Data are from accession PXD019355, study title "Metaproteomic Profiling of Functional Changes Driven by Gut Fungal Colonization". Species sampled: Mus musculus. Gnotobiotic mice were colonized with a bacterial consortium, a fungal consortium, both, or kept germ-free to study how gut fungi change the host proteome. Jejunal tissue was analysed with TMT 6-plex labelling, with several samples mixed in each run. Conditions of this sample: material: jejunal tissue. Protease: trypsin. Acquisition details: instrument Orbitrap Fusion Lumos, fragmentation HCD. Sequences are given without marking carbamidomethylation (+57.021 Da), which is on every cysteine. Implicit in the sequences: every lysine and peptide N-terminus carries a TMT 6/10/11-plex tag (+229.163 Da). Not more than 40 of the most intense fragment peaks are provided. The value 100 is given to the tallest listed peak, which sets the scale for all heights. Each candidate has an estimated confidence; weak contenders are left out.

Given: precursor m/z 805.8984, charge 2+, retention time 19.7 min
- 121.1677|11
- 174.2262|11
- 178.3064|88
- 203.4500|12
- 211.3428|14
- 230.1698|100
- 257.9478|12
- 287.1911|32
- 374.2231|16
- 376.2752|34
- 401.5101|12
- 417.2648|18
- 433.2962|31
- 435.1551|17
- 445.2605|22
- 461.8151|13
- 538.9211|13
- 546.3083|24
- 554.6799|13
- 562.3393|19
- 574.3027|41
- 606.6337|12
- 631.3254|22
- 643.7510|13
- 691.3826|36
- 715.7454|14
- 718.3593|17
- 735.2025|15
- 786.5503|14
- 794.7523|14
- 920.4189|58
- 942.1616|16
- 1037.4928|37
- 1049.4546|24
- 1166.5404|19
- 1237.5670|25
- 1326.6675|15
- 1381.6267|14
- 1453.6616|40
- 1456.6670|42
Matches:
1. GSAEGSSDEEGK | secure, 99%
PTMs: only the fixed ones | Calculated mass: 1609.7837 Da | Precursor error: -0.9 ppm | Backbone bonds with an ion: 10 of 11 | Neutral mass: 1609.782 Da | Order not shown by the fragments: S7-D8
What each peak is:
376.2752,y1
433.2962,y2
562.3393,y3
691.3826,y4
1037.4928,y8
1166.5404,y9
1237.5670,y10
287.1911,b1
374.2231,b2
445.2605,b3
574.3027,b4
631.3254,b5
718.3593,b6
920.4189,b8
1049.4546,b9
417.2648,a3
546.3083,a4
230.1698,cleaved tag